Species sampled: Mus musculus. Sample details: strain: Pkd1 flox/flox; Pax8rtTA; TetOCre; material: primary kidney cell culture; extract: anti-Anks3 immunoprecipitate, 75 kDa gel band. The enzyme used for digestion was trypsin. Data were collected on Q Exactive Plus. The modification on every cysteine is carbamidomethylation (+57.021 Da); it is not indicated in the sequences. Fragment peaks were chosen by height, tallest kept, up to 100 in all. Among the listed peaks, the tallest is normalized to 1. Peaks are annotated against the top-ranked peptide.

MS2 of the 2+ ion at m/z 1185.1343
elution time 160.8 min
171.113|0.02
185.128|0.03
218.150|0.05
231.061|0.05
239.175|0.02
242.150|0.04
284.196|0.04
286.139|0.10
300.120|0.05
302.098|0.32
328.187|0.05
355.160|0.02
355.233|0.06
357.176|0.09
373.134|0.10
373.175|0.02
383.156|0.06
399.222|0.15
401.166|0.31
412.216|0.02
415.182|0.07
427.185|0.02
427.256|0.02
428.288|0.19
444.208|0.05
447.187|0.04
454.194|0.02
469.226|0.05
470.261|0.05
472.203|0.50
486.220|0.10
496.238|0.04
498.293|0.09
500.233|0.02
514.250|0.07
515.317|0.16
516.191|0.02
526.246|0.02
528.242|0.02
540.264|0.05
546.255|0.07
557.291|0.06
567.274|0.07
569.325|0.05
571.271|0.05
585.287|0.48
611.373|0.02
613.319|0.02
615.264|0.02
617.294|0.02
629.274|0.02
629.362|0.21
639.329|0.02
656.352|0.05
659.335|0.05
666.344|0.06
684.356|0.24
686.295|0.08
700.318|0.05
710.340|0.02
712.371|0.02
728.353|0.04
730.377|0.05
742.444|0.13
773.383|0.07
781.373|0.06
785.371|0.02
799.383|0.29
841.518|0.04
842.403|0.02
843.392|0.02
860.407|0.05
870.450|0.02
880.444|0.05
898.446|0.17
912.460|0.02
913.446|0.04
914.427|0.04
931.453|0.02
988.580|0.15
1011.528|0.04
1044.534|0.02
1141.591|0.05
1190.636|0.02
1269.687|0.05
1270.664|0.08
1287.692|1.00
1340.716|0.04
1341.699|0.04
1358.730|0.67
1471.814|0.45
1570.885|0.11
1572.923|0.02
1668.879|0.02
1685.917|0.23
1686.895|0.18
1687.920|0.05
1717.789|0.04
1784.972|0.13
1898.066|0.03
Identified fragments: y2 +AK = 218.150, y4 +PI = 428.288, y5 +S = 515.317, y6 +N = 629.362, y7 +L = 742.444, y8 +V = 841.518, y9 +F = 988.580, y11 +SD = 1190.636, y12 +P = 1287.692, y13 +A = 1358.730, y14 +I = 1471.814, y15 +V = 1570.885, y16 +D = 1685.917, y17 +V = 1784.972, y18 +L = 1898.066, b2 +DD = 231.061, b3 +A = 302.098, b4 +V = 401.166, b5 +A = 472.203, b6 +L = 585.287, b7 +V = 684.356, b8 +D = 799.383, b9 +V = 898.446, b10 +I = 1011.528, y5-NH3 = 498.293, y12-H2O = 1269.687, y12-NH3 = 1270.664, y13-H2O = 1340.716, y13-NH3 = 1341.699, y16-NH3 = 1668.879, b4-H2O = 383.156, b5-H2O = 454.194, b6-H2O = 567.274, b7-H2O = 666.344, b8-H2O = 781.373, b9-H2O = 880.444, a5 = 444.208, a6 = 557.291, a9 = 870.450, internal AV = 171.113, internal AL = 185.128, internal AVA = 242.150, internal VAL = 284.196, internal DAV = 286.139, internal PSD = 300.120, internal LVD = 328.187, internal AVAL = 355.233, internal DAVA = 357.176, internal ALVD = 399.222, internal LNSP = 412.216, internal LVDV = 427.256, internal PSDF = 447.187, internal PSDFV = 546.255, internal PSDFVL = 659.335
Ranking:
#1 DDAVALVDVIAPSDFVLNSPIAK, 0.99
Mods: none
Chemical formula: C107H173N25O35
Calculated monoisotopic mass: 2368.2526 Da
Error: +0.6 ppm
Explained intensity: 80%
Bond coverage: 18 of 22
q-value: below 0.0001
Protein's organism: Mus musculus